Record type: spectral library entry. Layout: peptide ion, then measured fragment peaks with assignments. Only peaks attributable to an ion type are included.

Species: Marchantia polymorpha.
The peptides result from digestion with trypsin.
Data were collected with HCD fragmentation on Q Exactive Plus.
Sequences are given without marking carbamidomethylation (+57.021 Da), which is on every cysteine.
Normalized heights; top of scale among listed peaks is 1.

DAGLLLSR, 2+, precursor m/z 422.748
x=143.118 y=0.155 = GL-CO internal
x=158.092 y=0.032 = y1-NH3
x=159.076 y=1.000 = a2
x=171.113 y=0.057 = GL internal
x=173.128 y=0.020 = LS-CO internal
x=175.119 y=0.197 = y1
x=187.071 y=0.561 = b2
x=199.180 y=0.048 = LL-CO internal
x=201.122 y=0.023 = LS internal
x=227.175 y=0.043 = LL internal
x=242.149 y=0.032 = AGL internal
x=244.092 y=0.625 = b3
x=244.663 y=0.025 = y4(2+)
x=245.124 y=0.090 = y2-NH3
x=262.151 y=0.170 = y2
x=284.196 y=0.077 = GLL internal
x=329.182 y=0.091 = a4
x=357.176 y=0.101 = b4
x=357.223 y=0.025 = y3-H2O
x=358.209 y=0.048 = y3-NH3
x=375.234 y=0.470 = y3
x=488.319 y=1.000 = y4
x=601.402 y=0.170 = y5
x=658.424 y=0.966 = y6
Confidence: near certain, 99%

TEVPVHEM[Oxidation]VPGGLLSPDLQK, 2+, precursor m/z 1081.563
x=110.071 y=0.052 = immonium H
x=129.102 y=0.070 = y1-H2O
x=147.113 y=0.098 = y1
x=213.087 y=0.079 = b2-H2O
x=231.097 y=0.192 = b2
x=257.161 y=0.076 = y2-H2O
x=258.143 y=0.113 = y2-NH3
x=275.170 y=0.177 = y2
x=326.173 y=0.050 = EVP internal
x=330.162 y=0.122 = b3
x=334.186 y=0.059 = PVH internal
x=388.254 y=0.260 = y3
x=427.219 y=0.068 = b4
x=454.226 y=0.137 = PDLQ internal
x=463.227 y=0.061 = PVHE internal
x=513.212 y=0.065 = VHEM[Oxidation] internal
x=582.324 y=0.052 = y5-H2O
x=600.333 y=0.700 = y5
x=635.352 y=0.058 = a6
x=645.336 y=0.079 = b6-H2O
x=663.342 y=0.144 = b6
x=687.364 y=0.422 = y6
x=709.332 y=0.183 = PVHEM[Oxidation]V internal
x=786.922 y=0.079 = y15-CH4SO(2+)
x=792.388 y=0.161 = b7
x=800.449 y=0.074 = y7
x=818.918 y=0.377 = y15(2+)
x=884.977 y=0.279 = y17-CH4SO(2+)
x=907.983 y=0.054 = y17-H2O(2+)
x=916.980 y=1.000 = y17(2+)
x=934.520 y=0.094 = y18-CH4SO(2+)
x=939.422 y=0.175 = b8
x=966.515 y=0.289 = y18(2+)
x=974.493 y=0.149 = b9-CH4SO
x=1010.491 y=0.076 = a9
x=1027.575 y=0.068 = y10
x=1038.487 y=0.503 = b9
x=1049.562 y=0.733 = p-CH4SO(2+)
x=1072.559 y=0.109 = p-H2O(2+)
x=1124.626 y=0.856 = y11
x=1223.696 y=0.090 = y12
x=1306.736 y=0.067 = y13-CH4SO
x=1362.662 y=0.076 = b13
x=1370.740 y=0.107 = y13
x=1435.776 y=0.074 = y14-CH4SO
x=1475.754 y=0.157 = b14
x=1498.784 y=0.080 = b15-CH4SO
x=1499.778 y=0.158 = y14
x=1544.778 y=0.114 = b15-H2O
x=1562.790 y=0.188 = b15
x=1636.829 y=0.087 = y15
Confidence: near certain, 99%

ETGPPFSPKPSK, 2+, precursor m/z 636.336
x=120.081 y=0.123 = immonium F
x=127.086 y=0.222 = GP-CO internal
x=129.102 y=1.000 = y1-H2O
x=130.086 y=0.090 = y1-NH3
x=147.112 y=0.359 = y1
x=155.081 y=0.197 = GP internal
x=159.075 y=0.051 = TG internal
x=185.091 y=0.078 = SP internal
x=203.103 y=0.099 = a2
x=213.086 y=0.108 = b2-H2O
x=226.154 y=0.172 = PK internal
x=231.097 y=0.060 = b2
x=234.144 y=0.082 = y2
x=270.108 y=0.089 = b3-H2O
x=313.186 y=0.119 = y3-H2O
x=331.197 y=0.465 = y3
x=367.160 y=0.114 = b4-H2O
x=444.253 y=0.109 = y8(2+)
x=459.289 y=0.059 = y4
x=483.773 y=0.126 = y9-H2O(2+)
x=492.780 y=0.693 = y9(2+)
x=521.289 y=0.325 = y10(2+)
x=556.342 y=0.268 = y5
x=571.804 y=0.057 = y11(2+)
x=611.283 y=0.085 = b6-H2O
x=627.332 y=0.391 = p-H2O(2+)
x=643.375 y=0.239 = y6
x=698.312 y=0.066 = b7-H2O
x=790.441 y=0.088 = y7
x=887.495 y=0.701 = y8
x=984.546 y=0.126 = y9
x=1041.568 y=0.163 = y10
Confidence: near certain, 99%

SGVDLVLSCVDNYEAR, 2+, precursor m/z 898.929
x=175.118 y=0.081 = y1
x=201.123 y=0.041 = LS internal
x=213.159 y=0.033 = LV internal
x=215.103 y=0.028 = VD internal
x=229.117 y=0.083 = DL internal
x=244.128 y=0.075 = b3
x=246.156 y=0.085 = y2
x=272.122 y=0.035 = GVD internal
x=328.186 y=0.121 = VDL internal
x=341.145 y=0.074 = b4-H2O
x=359.155 y=0.244 = b4
x=375.197 y=0.045 = y3
x=385.208 y=0.026 = GVDL internal
x=444.244 y=0.170 = a5
x=454.229 y=0.171 = b5-H2O
x=472.239 y=0.346 = b5
x=538.256 y=0.039 = y4
x=543.312 y=0.097 = a6
x=553.296 y=0.088 = b6-H2O
x=571.307 y=0.211 = b6
x=652.305 y=0.144 = y5
x=656.397 y=0.026 = a7
x=666.379 y=0.022 = b7-H2O
x=684.393 y=0.058 = b7
x=767.332 y=0.191 = y6
x=866.398 y=0.111 = y7
x=1026.428 y=0.281 = y8
x=1095.456 y=0.025 = y9-H2O
x=1113.460 y=0.793 = y9
x=1208.522 y=0.040 = y10-H2O
x=1226.543 y=1.000 = y10
x=1325.612 y=0.349 = y11
x=1438.695 y=0.063 = y12
x=1553.721 y=0.046 = y13
Confidence: near certain, 99%